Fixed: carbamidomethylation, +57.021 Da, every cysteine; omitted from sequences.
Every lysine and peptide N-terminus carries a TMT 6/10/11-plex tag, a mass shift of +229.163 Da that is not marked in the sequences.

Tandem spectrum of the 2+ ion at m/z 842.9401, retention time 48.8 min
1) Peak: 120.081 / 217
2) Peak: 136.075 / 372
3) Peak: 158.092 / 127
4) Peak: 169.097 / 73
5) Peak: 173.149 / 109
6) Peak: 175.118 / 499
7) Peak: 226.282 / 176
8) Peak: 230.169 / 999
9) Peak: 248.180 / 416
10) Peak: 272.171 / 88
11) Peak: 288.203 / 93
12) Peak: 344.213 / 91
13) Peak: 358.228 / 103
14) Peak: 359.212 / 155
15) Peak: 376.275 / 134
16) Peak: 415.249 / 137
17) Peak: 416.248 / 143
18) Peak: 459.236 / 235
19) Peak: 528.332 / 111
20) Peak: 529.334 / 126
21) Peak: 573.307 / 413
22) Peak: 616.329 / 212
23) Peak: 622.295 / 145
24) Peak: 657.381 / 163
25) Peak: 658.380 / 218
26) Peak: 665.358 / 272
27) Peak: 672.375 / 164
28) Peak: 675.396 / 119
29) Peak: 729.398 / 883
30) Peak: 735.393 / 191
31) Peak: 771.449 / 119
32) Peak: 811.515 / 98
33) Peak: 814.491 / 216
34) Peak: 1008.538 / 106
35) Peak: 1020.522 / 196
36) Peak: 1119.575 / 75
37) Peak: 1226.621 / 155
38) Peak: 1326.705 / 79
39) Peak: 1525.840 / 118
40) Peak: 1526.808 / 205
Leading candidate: NDYLIGDVYVER
Confidence in the match: confident
Modifications: only the fixed ones; Chemical formula: C73[13C]4H118N17[15N]O24; Cleavages seen: 7 of 11; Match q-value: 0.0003; Organism: Homo sapiens
Assignments: 136.075 Y immonium, 158.092 y1-NH3, 175.118 y1, 230.169 tag ion, 344.213 b1, 459.236 b2, 622.295 b3, 665.358 y5, 735.393 b4, 1020.522 b7, 1119.575 b8, 1226.621 y10

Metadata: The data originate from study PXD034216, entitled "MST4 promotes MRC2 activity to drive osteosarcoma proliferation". The sample material stems from Homo sapiens. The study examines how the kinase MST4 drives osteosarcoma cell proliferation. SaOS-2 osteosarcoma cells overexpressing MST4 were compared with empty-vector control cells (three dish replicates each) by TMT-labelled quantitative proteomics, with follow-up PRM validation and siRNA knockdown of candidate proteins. Sample conditions: strain: SaOS-2; material: osteosarcoma cells; tmt mix: MST4 overexpression and empty vector control, three replicates each. The digesting enzyme was trypsin. Instrument: Orbitrap Fusion, HCD.